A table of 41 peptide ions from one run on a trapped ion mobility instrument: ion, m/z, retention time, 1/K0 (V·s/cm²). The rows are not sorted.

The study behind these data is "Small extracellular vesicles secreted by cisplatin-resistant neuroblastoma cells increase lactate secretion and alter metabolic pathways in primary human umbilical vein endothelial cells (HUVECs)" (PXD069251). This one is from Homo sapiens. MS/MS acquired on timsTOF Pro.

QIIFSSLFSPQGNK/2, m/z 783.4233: 45.6 min, 1/K0 1.022
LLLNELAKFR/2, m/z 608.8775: 34.8 min, 1/K0 0.935
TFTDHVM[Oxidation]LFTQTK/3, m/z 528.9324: 29.5 min, 1/K0 0.772
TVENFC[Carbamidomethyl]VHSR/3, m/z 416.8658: 13.1 min, 1/K0 0.738
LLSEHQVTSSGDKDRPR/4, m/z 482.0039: 10.2 min, 1/K0 0.774
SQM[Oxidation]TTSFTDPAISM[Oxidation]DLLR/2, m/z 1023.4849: 40.3 min, 1/K0 1.175
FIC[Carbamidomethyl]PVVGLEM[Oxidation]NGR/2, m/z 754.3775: 34.6 min, 1/K0 1.007
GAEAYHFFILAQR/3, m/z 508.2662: 37.4 min, 1/K0 0.772
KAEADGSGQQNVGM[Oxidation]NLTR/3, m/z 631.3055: 11.3 min, 1/K0 0.808
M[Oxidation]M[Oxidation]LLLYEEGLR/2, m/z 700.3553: 36.4 min, 1/K0 0.977
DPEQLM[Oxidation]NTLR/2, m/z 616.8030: 21.9 min, 1/K0 0.894
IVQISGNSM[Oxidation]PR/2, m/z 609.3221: 14.7 min, 1/K0 0.919
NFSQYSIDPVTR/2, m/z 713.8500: 29.8 min, 1/K0 0.961
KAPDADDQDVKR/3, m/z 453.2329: 8.8 min, 1/K0 0.760
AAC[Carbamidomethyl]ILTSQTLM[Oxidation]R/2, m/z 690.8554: 25.2 min, 1/K0 1.007
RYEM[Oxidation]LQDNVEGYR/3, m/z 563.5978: 19.1 min, 1/K0 0.824
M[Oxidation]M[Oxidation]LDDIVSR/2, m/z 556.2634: 22.5 min, 1/K0 0.872
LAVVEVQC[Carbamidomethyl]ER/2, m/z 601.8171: 21.6 min, 1/K0 0.886
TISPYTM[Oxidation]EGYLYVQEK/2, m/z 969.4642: 33.2 min, 1/K0 1.138
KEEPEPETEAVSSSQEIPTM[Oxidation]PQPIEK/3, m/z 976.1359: 26.3 min, 1/K0 1.054
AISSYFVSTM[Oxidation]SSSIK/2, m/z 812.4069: 31.0 min, 1/K0 1.090
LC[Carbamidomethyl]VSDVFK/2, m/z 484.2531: 32.7 min, 1/K0 0.817
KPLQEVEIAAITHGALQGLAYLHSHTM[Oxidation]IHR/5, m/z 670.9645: 45.3 min, 1/K0 0.883
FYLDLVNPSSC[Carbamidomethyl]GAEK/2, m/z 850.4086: 39.5 min, 1/K0 1.058
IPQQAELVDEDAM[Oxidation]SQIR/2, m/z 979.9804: 30.0 min, 1/K0 1.128
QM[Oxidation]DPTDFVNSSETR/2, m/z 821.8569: 22.6 min, 1/K0 1.018
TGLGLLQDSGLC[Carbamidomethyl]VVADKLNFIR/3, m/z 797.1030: 54.0 min, 1/K0 1.019
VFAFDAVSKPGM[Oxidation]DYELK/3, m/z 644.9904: 34.7 min, 1/K0 0.831
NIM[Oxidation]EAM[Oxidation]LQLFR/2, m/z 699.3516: 36.9 min, 1/K0 0.962
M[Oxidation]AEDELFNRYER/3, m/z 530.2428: 23.2 min, 1/K0 0.801
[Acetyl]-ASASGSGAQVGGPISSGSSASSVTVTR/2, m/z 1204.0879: 24.3 min, 1/K0 1.251
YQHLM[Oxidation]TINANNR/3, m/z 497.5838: 12.4 min, 1/K0 0.780
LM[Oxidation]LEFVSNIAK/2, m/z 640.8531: 39.9 min, 1/K0 0.962
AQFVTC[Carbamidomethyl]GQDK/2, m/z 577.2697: 12.6 min, 1/K0 0.904
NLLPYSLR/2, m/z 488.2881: 33.5 min, 1/K0 0.824
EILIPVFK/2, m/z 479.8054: 42.7 min, 1/K0 0.838
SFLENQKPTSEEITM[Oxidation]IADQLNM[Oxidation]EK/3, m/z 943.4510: 41.8 min, 1/K0 0.969
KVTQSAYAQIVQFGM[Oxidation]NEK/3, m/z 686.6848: 30.2 min, 1/K0 0.957
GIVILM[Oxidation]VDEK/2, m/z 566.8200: 32.9 min, 1/K0 0.887
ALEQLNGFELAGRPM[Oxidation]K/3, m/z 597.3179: 30.9 min, 1/K0 0.864
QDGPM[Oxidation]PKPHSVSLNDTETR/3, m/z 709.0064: 13.3 min, 1/K0 0.875